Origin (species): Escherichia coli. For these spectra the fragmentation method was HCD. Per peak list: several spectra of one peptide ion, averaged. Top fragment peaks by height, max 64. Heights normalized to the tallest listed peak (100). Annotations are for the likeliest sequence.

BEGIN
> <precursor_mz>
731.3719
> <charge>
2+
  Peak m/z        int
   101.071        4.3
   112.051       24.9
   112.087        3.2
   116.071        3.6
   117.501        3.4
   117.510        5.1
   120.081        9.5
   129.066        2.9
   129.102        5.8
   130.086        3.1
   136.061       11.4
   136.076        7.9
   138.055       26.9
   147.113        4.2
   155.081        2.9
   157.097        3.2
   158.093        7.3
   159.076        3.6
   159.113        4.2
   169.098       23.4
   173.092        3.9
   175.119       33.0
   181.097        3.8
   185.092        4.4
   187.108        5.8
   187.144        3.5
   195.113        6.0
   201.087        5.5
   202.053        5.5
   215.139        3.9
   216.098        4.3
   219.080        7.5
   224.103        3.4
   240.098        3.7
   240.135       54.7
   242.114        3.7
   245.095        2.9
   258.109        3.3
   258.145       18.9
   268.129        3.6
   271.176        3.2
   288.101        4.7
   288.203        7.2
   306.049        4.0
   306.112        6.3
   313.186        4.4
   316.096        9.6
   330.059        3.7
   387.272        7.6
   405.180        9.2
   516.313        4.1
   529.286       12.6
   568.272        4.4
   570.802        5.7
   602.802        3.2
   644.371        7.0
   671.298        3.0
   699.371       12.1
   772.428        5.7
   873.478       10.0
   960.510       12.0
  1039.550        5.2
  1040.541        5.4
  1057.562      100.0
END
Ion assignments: 175.12 [y1], 288.20 [y2], 387.27 [y3], 516.31 [y4], 644.37 [y5], 772.43 [y6], 873.48 [y7], 960.51 [y8], 1057.56 [y9], 529.29 [y9++], 602.80 [y10++], 187.11 [b2], 258.15 [b3], 405.18 [b4], 158.09 [y1-NH3], 271.18 [y2-NH3], 1039.55 [y9-H2O], 1040.54 [y9-NH3], 570.80 [y10-CH4SO++], 169.10 [b2-H2O], 240.14 [b3-H2O], 159.11 [a2], 699.37 [precursor-CH4SO++], 157.10 [int. PS-CO], 159.08 [int. SA], 185.09 [int. PS], 219.08 [int. AM[Oxidation]], 240.10 [int. QE-H2O], 245.10 [int. M[Oxidation]P], 258.11 [int. QE], 288.10 [int. SAM[Oxidation]-H2O], 306.11 [int. SAM[Oxidation]], 671.30 [int. PSTQQE], 101.07 [imm(Q)], 112.09 [imm(R-NH3)]
Peptide: VSAM[Oxidation]PSTQQEVLR
Chance of being right: 0.99
Elemental formula: C60H104N18O22S; Matched intensity: 69%; Cleavages seen: 11 of 12; Protein: Tyrosine-protein kinase etk (etk, P38134); Protein positions: 362-374; Taxon: Escherichia coli; Residues the ladder does not order: V1-S2